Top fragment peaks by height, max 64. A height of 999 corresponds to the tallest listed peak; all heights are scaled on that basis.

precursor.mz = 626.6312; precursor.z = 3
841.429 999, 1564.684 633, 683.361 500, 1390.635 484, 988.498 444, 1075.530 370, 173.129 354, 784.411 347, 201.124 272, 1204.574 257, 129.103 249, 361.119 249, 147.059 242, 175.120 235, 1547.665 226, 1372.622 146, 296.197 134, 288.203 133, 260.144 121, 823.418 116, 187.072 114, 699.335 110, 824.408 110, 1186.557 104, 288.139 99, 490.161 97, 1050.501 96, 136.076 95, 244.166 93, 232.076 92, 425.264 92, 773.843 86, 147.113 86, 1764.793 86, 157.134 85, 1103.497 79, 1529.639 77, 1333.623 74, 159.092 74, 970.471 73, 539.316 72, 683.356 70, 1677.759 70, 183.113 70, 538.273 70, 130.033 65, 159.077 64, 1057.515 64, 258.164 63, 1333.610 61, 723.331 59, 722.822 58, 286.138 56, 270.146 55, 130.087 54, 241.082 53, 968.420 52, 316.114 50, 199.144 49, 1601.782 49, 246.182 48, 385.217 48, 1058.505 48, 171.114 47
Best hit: LSIC(pam)GEESFGTGSNHIR (prob. 0.90)
Mods: propionamide on C4 | Precursor mass error: -1.1 ppm | Bonds covered: 14 of 16 | Observed mass: 1876.872 Da | Stretches of unproven order: G12-N14
Fragment ions:
159.077 → internal GT
173.129 → a2
175.120 → y1
183.113 → b2-H2O
187.072 → internal GE
201.124 → b2
232.076 → internal C(pam)G
260.144 → internal IC(pam)-CO
288.139 → internal IC(pam)
288.203 → y2
296.197 → b3-H2O
316.114 → internal GEE
361.119 → internal C(pam)GE
425.264 → y3
490.161 → internal C(pam)GEE
538.273 → y10 2+
683.361 → y6
773.843 → y14-H2O 2+
784.411 → y7
823.418 → y8-H2O
824.408 → y8-NH3
841.429 → y8
988.498 → y9
1057.515 → y10-H2O
1058.505 → y10-NH3
1075.530 → y10
1186.557 → y11-H2O
1204.574 → y11
1333.610 → y12
1372.622 → y13-H2O
1390.635 → y13
1547.665 → y14-NH3
1564.684 → y14
1677.759 → y15
1764.793 → y16

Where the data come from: Taxonomy: Sordaria macrospora. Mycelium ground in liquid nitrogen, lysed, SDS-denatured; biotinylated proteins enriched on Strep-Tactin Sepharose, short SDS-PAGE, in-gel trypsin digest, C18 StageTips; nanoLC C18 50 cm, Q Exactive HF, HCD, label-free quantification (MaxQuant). Recorded for this sample: material: mycelium; medium: Sordaria Westergaard's medium with 50 nM biotin and 40 mg/L arginine; time: 4 days growth; treatment: biotin boost 10 µM, 30 min; extract: biotin affinity purification (Strep-Tactin). The digesting enzyme was trypsin. Acquired on Q Exactive HF. Fragment m/z values are singly charged equivalents where a charge could be assigned, and as recorded otherwise.